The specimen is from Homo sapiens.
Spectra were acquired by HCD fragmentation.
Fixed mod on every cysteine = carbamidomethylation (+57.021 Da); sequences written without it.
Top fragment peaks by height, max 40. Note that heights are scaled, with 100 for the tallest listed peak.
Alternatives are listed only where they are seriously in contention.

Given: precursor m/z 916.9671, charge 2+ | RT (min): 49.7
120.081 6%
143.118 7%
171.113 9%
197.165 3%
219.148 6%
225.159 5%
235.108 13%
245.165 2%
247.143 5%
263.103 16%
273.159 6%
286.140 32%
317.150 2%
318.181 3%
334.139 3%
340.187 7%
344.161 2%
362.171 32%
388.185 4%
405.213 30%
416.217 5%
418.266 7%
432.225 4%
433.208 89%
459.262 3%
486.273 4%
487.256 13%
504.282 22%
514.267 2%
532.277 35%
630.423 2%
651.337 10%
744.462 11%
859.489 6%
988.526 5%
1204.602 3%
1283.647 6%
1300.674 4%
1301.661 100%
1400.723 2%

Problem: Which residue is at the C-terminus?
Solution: Lysine (K).

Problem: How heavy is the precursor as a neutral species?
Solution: Neutral mass: 1831.920 Da; formula: (m/z − 1.00728) × 2.

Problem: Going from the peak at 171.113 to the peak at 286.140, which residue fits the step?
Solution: Observed difference: 115.027. Matching residue: aspartate (D). Residue mass: 115.027.

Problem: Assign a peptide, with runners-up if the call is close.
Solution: AVDFVPSEEN(deam)NLVGTLK (fairly high)

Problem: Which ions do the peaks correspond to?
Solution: imm. F (120.081), a2 (143.118), b2 (171.113), int. FV-CO (219.148), int. DF-CO (235.108), int. FV (247.143), int. DF (263.103), b3 (286.140), int. VDF (362.171), a4 (405.213), y4 (418.266), b4 (433.208), a5 (504.282), b5-H2O (514.267), b5 (532.277), y6 (630.423), y12^2 (651.337), y7 (744.462), y8 (859.489), y9 (988.526), y11 (1204.602), y12-H2O (1283.647), y12 (1301.661), y13 (1400.723)

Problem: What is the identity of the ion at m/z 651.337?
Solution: m/z 651.337 is assigned as y12^2, that is, the last 12 residues (PSEENNLVGTLK), charge 2+.

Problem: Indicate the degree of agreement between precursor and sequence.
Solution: The theoretical m/z is 916.9675, which gives an error of -0.4 ppm.